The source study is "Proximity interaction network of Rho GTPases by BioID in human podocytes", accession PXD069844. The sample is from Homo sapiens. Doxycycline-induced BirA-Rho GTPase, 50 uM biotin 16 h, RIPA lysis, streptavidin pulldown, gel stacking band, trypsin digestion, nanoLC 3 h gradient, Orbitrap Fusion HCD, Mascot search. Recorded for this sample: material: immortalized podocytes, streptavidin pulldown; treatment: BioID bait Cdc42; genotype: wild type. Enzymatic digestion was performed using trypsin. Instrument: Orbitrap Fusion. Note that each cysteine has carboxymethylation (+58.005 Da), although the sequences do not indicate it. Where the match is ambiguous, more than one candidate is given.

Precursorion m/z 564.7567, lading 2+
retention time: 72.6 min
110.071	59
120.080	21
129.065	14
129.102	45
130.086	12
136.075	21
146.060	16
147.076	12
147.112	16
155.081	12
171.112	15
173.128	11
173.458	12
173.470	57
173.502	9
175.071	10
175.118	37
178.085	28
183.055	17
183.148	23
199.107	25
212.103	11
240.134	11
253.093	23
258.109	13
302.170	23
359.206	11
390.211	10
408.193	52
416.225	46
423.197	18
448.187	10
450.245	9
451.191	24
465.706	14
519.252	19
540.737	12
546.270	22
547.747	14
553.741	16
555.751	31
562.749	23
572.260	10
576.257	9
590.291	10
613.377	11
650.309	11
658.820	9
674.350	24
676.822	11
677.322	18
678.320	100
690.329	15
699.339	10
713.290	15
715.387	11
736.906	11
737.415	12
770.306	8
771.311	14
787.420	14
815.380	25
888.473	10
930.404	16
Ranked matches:
1) (+27.99)-GLDHDFGPSR (very likely)
PTMs: formylation on the N-terminus | Precursor error: -0.7 ppm | Explained intensity: 46% | Backbone bonds with an ion: 6 of 9 | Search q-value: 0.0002 | Protein: Tight junction protein 2 (TJP2, Q9UDY2) | Protein's organism: Homo sapiens | Observed mass: 1127.499 Da | Order not fixed by the main ion series: G1-L2, D5-F6, P8-S9
Peak annotations: y1 at 175.118, y3 at 359.206, y4 at 416.225, y6 at 678.320, y7 at 815.380, y7^2 at 408.193, y8 at 930.404, y8^2 at 465.706, b2 at 199.107, b4 at 451.191, b6 at 713.290, b7 at 770.306, y5-NH3 at 546.270, a2 at 171.112, a4 at 423.197, p-H2O^2 at 555.751, internal GP at 155.081, internal DH at 253.093, immonium H at 110.071, immonium F at 120.080